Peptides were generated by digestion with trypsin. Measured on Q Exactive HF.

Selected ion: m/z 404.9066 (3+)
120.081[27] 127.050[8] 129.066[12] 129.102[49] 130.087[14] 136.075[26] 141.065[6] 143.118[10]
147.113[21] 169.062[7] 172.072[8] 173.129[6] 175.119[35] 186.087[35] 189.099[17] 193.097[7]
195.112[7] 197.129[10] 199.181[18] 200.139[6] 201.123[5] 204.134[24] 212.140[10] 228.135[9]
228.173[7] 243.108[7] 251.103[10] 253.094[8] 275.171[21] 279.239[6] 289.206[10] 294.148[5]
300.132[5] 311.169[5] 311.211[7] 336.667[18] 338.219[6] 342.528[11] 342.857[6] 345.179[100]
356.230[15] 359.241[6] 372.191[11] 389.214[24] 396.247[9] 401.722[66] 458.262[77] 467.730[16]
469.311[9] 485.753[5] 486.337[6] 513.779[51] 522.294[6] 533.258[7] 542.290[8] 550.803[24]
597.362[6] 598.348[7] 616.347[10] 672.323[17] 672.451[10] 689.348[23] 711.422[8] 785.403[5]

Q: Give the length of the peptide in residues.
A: 11 amino acid residues.

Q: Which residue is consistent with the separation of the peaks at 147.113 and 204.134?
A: The two peaks differ by 57.021; this matches glycine (G), residue mass 57.021.

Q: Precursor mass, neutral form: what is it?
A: Taking the proton mass 1.00728 off the m/z and then multiplying by 3 gives 1211.698 Da.

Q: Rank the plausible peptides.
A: KVQLQNINAGK (0.99)

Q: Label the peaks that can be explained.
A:
  129.102 y1-H2O
  130.087 y1-NH3
  147.113 y1
  195.112 y4++
  204.134 y2
  228.173 b2
  275.171 y3
  338.219 b3-H2O
  356.230 b3
  372.191 y4-NH3
  389.214 y4
  469.311 b4
  597.362 b5
  616.347 y6
  711.422 b6

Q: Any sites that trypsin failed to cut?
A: 1, after K1.

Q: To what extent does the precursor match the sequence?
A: The theoretical m/z is 404.9068, which gives an error of -0.5 ppm.

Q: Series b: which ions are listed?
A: b2, b3, b4, b5 and b6.